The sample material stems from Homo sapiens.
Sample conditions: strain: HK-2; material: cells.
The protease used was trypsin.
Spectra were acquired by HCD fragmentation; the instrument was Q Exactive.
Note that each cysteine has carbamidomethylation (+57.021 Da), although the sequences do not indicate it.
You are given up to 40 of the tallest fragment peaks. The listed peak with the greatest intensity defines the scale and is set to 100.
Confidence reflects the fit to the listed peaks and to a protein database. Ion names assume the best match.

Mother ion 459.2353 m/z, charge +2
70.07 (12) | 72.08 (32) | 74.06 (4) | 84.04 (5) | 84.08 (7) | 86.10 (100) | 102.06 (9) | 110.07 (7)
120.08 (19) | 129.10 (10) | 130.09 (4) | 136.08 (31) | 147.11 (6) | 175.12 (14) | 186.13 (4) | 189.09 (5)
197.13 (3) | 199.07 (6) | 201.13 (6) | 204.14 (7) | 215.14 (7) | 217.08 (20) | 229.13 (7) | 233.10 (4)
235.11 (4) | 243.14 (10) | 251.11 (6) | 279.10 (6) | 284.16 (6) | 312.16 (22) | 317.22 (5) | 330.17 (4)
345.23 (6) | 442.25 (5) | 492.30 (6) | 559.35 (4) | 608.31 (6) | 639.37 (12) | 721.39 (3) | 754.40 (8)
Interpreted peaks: 86.10 (imm(L/I)), 120.08 (imm(F)), 136.08 (imm(Y)), 175.12 (y1), 251.11 (a2), 279.10 (b2), 345.23 (y3), 492.30 (y4), 639.37 (y5), 754.40 (y6)
Potential peptides:
* YDFFIGR	fairly high, 85%
Modified residues: none
Calculated monoisotopic mass: 916.4443 Da
Precursor error: +12.8 ppm
Backbone bonds with an ion: 5 of 6
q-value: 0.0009
Peptide ends: one end was not made by the enzyme
Order not fixed by the main ion series: I5-G6